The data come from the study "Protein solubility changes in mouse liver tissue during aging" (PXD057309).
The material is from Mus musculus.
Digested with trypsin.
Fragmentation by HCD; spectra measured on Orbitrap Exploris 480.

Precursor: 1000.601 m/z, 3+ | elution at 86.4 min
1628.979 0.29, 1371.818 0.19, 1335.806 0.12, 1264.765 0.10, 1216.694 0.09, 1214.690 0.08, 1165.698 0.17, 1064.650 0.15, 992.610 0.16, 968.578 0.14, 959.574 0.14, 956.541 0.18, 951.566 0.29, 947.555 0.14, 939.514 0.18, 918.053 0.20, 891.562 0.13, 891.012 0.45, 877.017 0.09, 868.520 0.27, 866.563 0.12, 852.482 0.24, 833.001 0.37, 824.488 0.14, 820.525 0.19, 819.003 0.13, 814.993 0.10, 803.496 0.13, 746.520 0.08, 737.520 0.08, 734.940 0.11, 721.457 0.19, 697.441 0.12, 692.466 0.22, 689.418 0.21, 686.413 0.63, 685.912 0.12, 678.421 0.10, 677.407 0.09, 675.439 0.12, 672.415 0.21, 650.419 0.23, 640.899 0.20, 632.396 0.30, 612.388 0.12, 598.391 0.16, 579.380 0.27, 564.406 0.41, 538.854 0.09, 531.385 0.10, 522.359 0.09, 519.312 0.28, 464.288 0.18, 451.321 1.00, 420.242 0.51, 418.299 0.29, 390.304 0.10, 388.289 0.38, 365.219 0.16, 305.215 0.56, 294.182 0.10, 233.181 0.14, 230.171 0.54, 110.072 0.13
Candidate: (+304.21)-DVLGYSK(+304.21)PPVAVTLMQQLK(+304.21) [99%]
Mods: a TMTpro tag on the N-terminus, a TMTpro tag on K7 and a TMTpro tag on K19
Molecular formula: C119[13C]21H234N26[15N]6O36S
Matched intensity: 61%
Protein: D-2-hydroxyglutarate dehydrogenase, mitochondrial (D2hgdh, Q8CIM3)
Location: 498-516
Order taken from the database: P9-V10
Labelled peaks:
PPV internal 294.182
intact tag 305.215
PPVA internal 365.219
b1 420.242
y1 451.321
PPVAV internal 464.288
b2 519.312
y2 564.406
b3 632.396
y3-NH3 675.439
b7-H2O 2+ 677.407
b7 2+ 686.413
b4 689.418
y3 692.466
b8 2+ 734.940
y4-NH3 803.496
y12 2+ 814.993
y4 820.525
b10-NH3 2+ 824.488
b10 2+ 833.001
b5 852.482
b11 2+ 868.520
b12 2+ 918.053
b6 939.514
y5 951.566
b13-H2O 2+ 959.574
b13 2+ 968.578
y6 1064.650
y7 1165.698
y8 1264.765
y9 1335.806
b7 1371.818
y12 1628.979